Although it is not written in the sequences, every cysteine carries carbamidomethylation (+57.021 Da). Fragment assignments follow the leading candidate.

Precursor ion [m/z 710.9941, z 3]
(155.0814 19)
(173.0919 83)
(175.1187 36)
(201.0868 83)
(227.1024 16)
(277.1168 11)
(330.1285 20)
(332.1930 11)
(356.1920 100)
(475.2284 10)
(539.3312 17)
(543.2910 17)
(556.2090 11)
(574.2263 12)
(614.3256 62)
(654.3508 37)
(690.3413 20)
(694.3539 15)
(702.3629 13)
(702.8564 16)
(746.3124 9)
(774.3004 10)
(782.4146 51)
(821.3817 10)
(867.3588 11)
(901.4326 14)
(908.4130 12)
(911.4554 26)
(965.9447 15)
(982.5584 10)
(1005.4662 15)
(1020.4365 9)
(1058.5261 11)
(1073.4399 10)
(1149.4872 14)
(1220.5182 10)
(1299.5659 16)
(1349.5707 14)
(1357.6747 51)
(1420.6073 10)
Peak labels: y1 = 175.1187 | y5 = 543.2910 | y6 = 614.3256 | y7 2+ = 356.1920 | y8 = 782.4146 | y9 = 911.4554 | y10 = 1058.5261 | y13 = 1357.6747 | y17 2+ = 901.4326 | y18 2+ = 965.9447 | b2 = 201.0868 | b3 = 330.1285 | b7 = 774.3004 | b10 = 1073.4399 | b11 = 1220.5182 | b12 = 1349.5707 | b13 = 1420.6073 | y7-NH3 = 694.3539 | a2 = 173.0919 | a7 = 746.3124 | int(FE) = 277.1168
Peptide: AEEYGSHPTTFEAPAN(-nh3)GTIR (moderate)
Precursor neutral mass: 2129.960 Da

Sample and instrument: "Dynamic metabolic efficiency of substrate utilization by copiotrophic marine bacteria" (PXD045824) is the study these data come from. Species in the dataset: Alteromonas macleodii and Ruegeria pomeroyi DSS-3. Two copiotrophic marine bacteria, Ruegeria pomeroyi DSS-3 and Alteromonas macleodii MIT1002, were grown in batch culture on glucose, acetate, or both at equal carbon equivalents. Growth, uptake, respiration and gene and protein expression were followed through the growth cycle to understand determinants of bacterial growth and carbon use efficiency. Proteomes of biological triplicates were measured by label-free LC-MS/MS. Digestion was done with trypsin. Source instrument: Orbitrap Fusion.